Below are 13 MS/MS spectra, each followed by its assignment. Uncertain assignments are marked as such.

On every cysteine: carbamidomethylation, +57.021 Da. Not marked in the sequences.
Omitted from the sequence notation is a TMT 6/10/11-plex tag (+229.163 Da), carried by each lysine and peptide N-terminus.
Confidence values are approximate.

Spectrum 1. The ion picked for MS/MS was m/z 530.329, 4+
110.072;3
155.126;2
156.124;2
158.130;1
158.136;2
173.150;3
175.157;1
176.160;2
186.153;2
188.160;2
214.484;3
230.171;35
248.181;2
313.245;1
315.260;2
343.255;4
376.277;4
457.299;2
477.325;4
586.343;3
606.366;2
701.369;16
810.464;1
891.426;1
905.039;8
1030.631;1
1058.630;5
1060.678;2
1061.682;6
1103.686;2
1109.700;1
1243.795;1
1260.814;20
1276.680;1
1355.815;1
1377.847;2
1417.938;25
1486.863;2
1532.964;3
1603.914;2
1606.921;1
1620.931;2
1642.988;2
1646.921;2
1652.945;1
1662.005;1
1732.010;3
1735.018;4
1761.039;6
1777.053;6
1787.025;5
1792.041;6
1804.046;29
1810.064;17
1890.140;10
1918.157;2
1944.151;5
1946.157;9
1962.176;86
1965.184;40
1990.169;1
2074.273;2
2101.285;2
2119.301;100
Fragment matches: 376.277 y1 +K | 477.325 y2 +T | 606.366 y3 +E | 1060.678 y5 +PK | 1417.938 y6 +K | 1532.964 y7 +D | 1662.005 y8 +E | 343.255 b1 +L | 457.299 b2 +N | 586.343 b3 +E | 701.369 b4 +D | 1058.630 b5 +K | 315.260 a1 | 1030.631 a5 | 230.171 whole tag
Shortlist: {"LNEDKPKETK": 0.90}

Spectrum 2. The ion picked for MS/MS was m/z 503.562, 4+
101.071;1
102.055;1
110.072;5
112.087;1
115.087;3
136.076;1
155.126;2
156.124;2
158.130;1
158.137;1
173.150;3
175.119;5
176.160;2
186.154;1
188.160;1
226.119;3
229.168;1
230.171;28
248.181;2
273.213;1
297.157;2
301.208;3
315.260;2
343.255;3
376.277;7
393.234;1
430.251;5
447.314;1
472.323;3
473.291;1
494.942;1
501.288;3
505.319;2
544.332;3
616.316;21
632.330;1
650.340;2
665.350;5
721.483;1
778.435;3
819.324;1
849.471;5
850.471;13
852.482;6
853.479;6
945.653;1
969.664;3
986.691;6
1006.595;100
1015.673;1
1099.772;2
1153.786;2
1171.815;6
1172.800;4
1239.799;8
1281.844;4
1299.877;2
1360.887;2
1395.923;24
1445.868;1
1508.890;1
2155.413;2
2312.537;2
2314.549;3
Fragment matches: 175.119 y1 +R | 986.691 y4 +PKK | 1099.772 y5 +I | 1395.923 y8 +PQA | 301.208 b1 +A | 430.251 b2 +E | 501.288 b3 +A | 616.316 b4 +D | 969.664 y4-NH3 | 1153.786 y6-NH3 | 1281.844 y7-NH3 | 273.213 a1 | 473.291 a3 | 297.157 internal PQA | 101.071 Q immonium | 102.055 E immonium | 112.087 R-NH3 immonium | 230.171 whole tag
Shortlist: {"AEADPQAIPKKR": 0.99}

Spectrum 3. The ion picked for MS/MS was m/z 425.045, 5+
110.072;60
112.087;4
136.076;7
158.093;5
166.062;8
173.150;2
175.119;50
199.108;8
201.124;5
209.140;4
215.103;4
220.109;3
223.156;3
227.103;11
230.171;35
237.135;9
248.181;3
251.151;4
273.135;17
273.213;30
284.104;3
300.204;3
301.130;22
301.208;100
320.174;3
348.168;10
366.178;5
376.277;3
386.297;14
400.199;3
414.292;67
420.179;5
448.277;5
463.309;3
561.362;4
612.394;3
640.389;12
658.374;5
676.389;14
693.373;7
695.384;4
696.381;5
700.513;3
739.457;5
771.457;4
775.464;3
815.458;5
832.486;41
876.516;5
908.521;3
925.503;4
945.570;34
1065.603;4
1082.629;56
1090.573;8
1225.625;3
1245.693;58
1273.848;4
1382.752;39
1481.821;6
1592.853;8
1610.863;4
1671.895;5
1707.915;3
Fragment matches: 175.119 y1 +R | 775.464 y4 +QKD | 832.486 y5 +G | 945.570 y6 +L | 1082.629 y7 +H | 1245.693 y8 +Y | 1382.752 y9 +H | 1481.821 y10 +V | 1610.863 y11 +E | 1707.915 y12 +P | 301.208 b1 +A | 414.292 b2 +L | 640.389 b4 +PE | 739.457 b5 +V | 876.516 b6 +H | 158.093 y1-NH3 | 815.458 y5-NH3 | 1065.603 y7-NH3 | 1592.853 y11-H2O | 273.213 a1 | 386.297 a2 | 612.394 a4 | 199.108 internal PE-CO | 209.140 internal VH-CO | 223.156 internal HL-CO | 227.103 internal PE | 237.135 internal VH | 251.151 internal HL | 273.135 internal HY-CO | 301.130 internal HY | 348.168 internal EVH-H2O | 366.178 internal EVH | 400.199 internal VHY | 658.374 internal GQKD | 110.072 H immonium | 112.087 R-NH3 immonium | 136.076 Y immonium | 230.171 whole tag
Shortlist: {"ALPEVHYHLGQKDR": 0.99}

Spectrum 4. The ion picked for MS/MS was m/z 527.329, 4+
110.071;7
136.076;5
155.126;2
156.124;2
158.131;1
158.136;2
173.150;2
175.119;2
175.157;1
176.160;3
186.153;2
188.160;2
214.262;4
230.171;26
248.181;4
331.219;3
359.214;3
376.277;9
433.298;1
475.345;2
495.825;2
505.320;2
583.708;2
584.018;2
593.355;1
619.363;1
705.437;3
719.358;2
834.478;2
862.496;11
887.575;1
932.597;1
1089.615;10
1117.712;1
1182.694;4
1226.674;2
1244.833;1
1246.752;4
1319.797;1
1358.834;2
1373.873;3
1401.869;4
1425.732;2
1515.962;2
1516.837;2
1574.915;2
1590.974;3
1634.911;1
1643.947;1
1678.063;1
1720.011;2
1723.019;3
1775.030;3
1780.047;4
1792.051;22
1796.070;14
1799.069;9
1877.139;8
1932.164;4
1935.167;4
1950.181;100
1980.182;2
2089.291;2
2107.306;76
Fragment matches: 376.277 y1 +K | 505.320 y2 +E | 705.437 y4 +LS | 834.478 y5 +E | 1319.797 y7 +QK | 359.214 b1 +E | 1401.869 b6 | 331.219 a1 | 1373.873 a6 | 230.171 whole tag
Shortlist: {"EAKQKELSEK": 0.90}

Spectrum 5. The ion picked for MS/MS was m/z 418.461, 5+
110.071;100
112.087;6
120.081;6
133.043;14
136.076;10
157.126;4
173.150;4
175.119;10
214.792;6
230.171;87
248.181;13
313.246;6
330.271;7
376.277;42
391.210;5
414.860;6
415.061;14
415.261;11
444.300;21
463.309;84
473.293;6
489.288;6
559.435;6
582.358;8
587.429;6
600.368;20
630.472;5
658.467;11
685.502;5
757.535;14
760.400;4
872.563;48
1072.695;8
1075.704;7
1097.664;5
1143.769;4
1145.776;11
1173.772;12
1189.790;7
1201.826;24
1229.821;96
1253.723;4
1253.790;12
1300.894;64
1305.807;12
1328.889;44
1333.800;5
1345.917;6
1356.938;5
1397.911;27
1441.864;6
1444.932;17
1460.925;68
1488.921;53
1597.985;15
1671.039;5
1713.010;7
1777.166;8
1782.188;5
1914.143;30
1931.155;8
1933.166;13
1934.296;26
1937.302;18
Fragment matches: 376.277 y1 +K | 463.309 y2 +S | 600.368 y3 +H | 760.400 y4 +C | 587.429 b1 +K | 658.467 b2 +A | 757.535 b3 +V | 872.563 b4 +D | 1229.821 b5 +K | 1328.889 b6 +V | 1488.921 b7 +C | 1713.010 b9 +HS | 582.358 y3-H2O | 559.435 a1 | 630.472 a2 | 1201.826 a5 | 1300.894 a6 | 1460.925 a7 | 414.860 parent-H2O^5 | 415.061 parent-NH3^5 | 473.293 internal DK | 110.071 H immonium | 133.043 C(cam) immonium | 230.171 whole tag | 415.261 parent-NH3^5 13C
Shortlist: {"KAVDKVCHSK": 0.99}

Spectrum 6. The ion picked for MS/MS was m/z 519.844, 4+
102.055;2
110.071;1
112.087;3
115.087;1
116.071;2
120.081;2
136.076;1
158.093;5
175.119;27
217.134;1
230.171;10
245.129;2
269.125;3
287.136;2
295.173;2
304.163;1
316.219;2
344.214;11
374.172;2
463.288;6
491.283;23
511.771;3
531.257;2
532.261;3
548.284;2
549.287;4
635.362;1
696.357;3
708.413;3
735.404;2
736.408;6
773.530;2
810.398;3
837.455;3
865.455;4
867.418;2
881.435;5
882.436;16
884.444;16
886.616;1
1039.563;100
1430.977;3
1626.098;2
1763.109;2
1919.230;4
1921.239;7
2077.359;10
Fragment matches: 175.119 y1 +R | 773.530 b3 +KVS | 886.616 b4 +I | 1626.098 b9 | 158.093 y1-NH3 | 112.087 R-NH3 immonium | 136.076 Y immonium | 230.171 whole tag
Shortlist: {"KVSIVSKPVLYR": 0.90}

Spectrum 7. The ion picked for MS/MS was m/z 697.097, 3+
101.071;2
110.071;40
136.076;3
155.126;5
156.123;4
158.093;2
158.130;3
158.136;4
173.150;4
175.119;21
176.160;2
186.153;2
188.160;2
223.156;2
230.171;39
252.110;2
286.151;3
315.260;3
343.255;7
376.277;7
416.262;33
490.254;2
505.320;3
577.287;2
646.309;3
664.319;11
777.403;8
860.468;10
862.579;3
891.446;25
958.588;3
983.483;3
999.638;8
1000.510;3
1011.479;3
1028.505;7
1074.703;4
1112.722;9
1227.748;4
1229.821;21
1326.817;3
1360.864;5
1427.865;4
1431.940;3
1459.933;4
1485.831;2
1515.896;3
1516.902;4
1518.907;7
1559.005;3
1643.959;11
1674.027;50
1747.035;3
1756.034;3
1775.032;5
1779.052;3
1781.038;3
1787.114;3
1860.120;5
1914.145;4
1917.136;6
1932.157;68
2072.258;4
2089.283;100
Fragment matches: 175.119 y1 +R | 416.262 y3 +IQ | 860.468 y7 | 1747.035 y11 | 343.255 b1 +L | 1229.821 b5 | 1360.864 b6 +M | 1459.933 b7 +V | 1559.005 b8 +V | 1674.027 b9 +D | 1787.114 b10 +I | 158.093 y1-NH3 | 286.151 y2-NH3 | 315.260 a1 | 1431.940 a7 | 2089.283 parent | 101.071 Q immonium | 230.171 whole tag
Shortlist: {"LKGKDMVVDIQR": 0.99}

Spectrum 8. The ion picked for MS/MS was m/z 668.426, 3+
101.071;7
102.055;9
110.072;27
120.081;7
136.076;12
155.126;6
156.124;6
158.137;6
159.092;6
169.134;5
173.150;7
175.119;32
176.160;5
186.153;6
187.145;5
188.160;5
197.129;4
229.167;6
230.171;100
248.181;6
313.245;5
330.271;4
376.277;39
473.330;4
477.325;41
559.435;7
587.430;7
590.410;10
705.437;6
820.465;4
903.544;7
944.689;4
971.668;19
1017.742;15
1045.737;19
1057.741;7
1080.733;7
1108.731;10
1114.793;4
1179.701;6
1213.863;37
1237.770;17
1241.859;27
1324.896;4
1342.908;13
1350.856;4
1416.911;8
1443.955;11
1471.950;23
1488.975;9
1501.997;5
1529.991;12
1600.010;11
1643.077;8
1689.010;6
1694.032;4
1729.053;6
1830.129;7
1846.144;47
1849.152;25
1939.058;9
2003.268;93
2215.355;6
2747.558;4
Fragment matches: 175.119 y1 +R | 587.430 b1 +K | 1416.911 b6 | 1529.991 b7 +I | 1643.077 b8 +I | 559.435 a1 | 1501.997 a7 | 2003.268 parent | 102.055 E immonium | 159.092 W immonium | 230.171 whole tag
Shortlist: {"KLEKETIIWR": 0.90}

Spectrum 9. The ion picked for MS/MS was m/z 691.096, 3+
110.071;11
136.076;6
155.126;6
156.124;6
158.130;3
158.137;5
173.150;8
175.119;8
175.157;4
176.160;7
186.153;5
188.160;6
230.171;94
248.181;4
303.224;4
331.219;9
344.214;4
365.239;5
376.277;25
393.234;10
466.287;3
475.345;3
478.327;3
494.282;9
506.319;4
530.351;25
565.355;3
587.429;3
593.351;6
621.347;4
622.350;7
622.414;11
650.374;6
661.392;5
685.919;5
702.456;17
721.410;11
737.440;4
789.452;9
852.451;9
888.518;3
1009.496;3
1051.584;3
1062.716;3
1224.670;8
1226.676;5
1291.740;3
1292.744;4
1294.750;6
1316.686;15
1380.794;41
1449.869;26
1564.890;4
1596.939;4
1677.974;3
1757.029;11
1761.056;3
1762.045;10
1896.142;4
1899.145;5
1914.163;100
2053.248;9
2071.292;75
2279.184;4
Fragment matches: 376.277 y1 +K | 475.345 y2 +V | 622.414 y3 +F | 737.440 y4 +D | 587.429 b1 +K | 702.456 b2 +D | 1449.869 b6 | 1596.939 b7 +F | 230.171 whole tag
Shortlist: {"KDFQKDFVK": 0.90}

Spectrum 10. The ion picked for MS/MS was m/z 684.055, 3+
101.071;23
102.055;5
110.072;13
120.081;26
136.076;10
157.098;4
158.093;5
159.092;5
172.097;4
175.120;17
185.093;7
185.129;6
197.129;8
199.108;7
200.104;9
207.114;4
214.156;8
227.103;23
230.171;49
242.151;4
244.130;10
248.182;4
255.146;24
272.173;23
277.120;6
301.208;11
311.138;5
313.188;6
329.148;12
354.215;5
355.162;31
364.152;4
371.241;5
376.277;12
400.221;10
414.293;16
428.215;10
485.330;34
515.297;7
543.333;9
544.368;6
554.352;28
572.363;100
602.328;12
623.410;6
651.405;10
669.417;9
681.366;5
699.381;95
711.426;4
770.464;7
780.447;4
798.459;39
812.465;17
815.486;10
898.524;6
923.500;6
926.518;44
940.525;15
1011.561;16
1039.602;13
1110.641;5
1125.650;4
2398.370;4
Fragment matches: 175.120 y1 +R | 272.173 y2 +P | 371.241 y3 +V | 515.297 y5 +SG | 602.328 y6 +S | 699.381 y7 +P | 812.465 y8 +L | 940.525 y9 +Q | 1011.561 y10 +A | 301.208 b1 +A | 414.293 b2 +L | 485.330 b3 +A | 572.363 b4 +S | 669.417 b5 +P | 798.459 b6 +E | 926.518 b7 +Q | 1039.602 b8 +L | 1110.641 b9 +A | 158.093 y1-NH3 | 255.146 y2-NH3 | 354.215 y3-NH3 | 681.366 y7-H2O | 923.500 y9-NH3 | 554.352 b4-H2O | 651.405 b5-H2O | 780.447 b6-H2O | 544.368 a4 | 770.464 a6 | 898.524 a7 | 157.098 internal GV | 185.093 internal SP | 185.129 internal LA | 197.129 internal VP | 199.108 internal PE-CO | 200.104 internal AQ | 214.156 internal QL-CO | 227.103 internal PE | 242.151 internal QL | 244.130 internal SGV | 313.188 internal QLA | 329.148 internal PSSG | 355.162 internal PEQ | 428.215 internal PSSGV | 101.071 Q immonium | 102.055 E immonium | 230.171 whole tag
Shortlist: {"ALASPEQLAQLPSSGVPR": 0.99}

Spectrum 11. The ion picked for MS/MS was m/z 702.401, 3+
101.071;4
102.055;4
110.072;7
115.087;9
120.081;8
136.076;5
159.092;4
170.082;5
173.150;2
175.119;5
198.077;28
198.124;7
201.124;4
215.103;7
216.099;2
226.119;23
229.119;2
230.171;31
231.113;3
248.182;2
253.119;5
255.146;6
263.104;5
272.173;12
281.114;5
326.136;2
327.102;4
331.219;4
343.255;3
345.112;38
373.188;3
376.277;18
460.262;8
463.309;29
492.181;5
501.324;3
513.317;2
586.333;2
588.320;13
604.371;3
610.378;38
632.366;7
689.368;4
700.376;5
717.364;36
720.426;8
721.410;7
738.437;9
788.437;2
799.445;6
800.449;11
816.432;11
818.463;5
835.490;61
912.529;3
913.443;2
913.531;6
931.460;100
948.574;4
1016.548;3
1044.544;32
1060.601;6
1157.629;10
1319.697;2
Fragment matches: 376.277 y1 +K | 463.309 y2 +S | 610.378 y3 +F | 738.437 y4 +Q | 835.490 y5 +P | 948.574 y6 +L | 331.219 b1 +T | 460.262 b2 +E | 588.320 b3 +Q | 717.364 b4 +E | 816.432 b5 +V | 931.460 b6 +D | 1044.544 b7 +I | 1157.629 b8 +I | 720.426 y4-H2O | 721.410 y4-NH3 | 818.463 y5-NH3 | 913.443 b6-H2O | 689.368 a4 | 788.437 a5 | 1016.548 a7 | 198.124 internal PQ-CO | 201.124 internal EV-CO | 215.103 internal VD | 226.119 internal PQ | 229.119 internal EV | 373.188 internal PQF | 101.071 Q immonium | 102.055 E immonium | 120.081 F immonium | 230.171 whole tag
Shortlist: {"TEQEVDIILPQFSK": 0.99}

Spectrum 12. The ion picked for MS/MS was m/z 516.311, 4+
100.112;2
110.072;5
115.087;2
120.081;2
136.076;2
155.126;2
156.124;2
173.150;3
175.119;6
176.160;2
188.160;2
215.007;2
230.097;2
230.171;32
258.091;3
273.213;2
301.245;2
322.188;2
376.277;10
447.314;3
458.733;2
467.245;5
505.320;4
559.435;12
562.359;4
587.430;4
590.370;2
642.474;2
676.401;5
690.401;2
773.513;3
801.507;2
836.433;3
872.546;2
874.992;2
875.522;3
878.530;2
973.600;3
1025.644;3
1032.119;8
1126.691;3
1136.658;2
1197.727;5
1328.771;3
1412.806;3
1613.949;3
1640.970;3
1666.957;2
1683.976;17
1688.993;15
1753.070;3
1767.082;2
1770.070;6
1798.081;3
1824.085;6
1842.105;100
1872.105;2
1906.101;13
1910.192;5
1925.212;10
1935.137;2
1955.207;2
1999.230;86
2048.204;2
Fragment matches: 376.277 y1 +K | 505.320 y2 +E | 1025.644 y4 +YK | 1126.691 y5 +T | 1197.727 y6 +A | 1328.771 y7 +M | 587.430 b1 +K | 801.507 b3-CH4SO | 872.546 b4-CH4SO | 973.600 b5-CH4SO | 1136.658 b6-CH4SO | 559.435 a1 | 136.076 Y immonium | 230.171 whole tag
Shortlist: {"KM[+15.9949]MATYKEK": 0.75, "KMM[+15.9949]ATYKEK": 0.15}

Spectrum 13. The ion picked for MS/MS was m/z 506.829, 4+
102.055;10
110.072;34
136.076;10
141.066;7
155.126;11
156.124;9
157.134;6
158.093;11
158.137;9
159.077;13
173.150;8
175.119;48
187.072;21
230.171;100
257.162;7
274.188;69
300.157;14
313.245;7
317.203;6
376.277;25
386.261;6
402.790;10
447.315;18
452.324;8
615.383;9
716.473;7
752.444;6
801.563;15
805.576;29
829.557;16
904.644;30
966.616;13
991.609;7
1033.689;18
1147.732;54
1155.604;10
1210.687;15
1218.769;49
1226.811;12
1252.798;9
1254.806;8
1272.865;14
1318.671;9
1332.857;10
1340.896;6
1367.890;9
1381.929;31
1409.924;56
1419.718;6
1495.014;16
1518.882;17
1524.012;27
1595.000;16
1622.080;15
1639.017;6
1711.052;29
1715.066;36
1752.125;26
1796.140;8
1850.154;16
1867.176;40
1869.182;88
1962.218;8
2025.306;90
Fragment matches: 175.119 y1 +R | 274.188 y2 +V | 615.383 y5 +LVE | 752.444 y6 +H | 317.203 b1 +S | 1272.865 b5 | 1409.924 b6 +H | 1622.080 b8 +LV | 158.093 y1-NH3 | 257.162 y2-NH3 | 1381.929 a6 | 102.055 E immonium | 110.072 H immonium | 230.171 whole tag
Shortlist: {"SIKKQHLVEVR": 0.99}

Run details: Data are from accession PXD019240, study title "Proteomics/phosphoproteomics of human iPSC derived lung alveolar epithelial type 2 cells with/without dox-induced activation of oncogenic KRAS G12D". organism=Homo sapiens. Human iPSC-derived alveolar epithelial type 2 cells (iAEC2s) engineered with a doxycycline-inducible oncogenic KRAS G12D cassette were used to model the earliest events of lung adenocarcinoma initiation. Dox-exposed and vehicle-exposed cells were compared by TMT-labelled deep proteomics and phosphoproteomics; all eight samples were pooled in one TMT set, so every run holds both conditions. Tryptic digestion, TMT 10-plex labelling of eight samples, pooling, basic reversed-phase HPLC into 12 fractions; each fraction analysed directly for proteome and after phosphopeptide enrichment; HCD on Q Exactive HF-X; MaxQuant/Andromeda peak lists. The digest was prepared with trypsin. Source instrument: Q Exactive HF-X. Where isotope peaks gave a fragment's charge, it was converted to its singly charged m/z.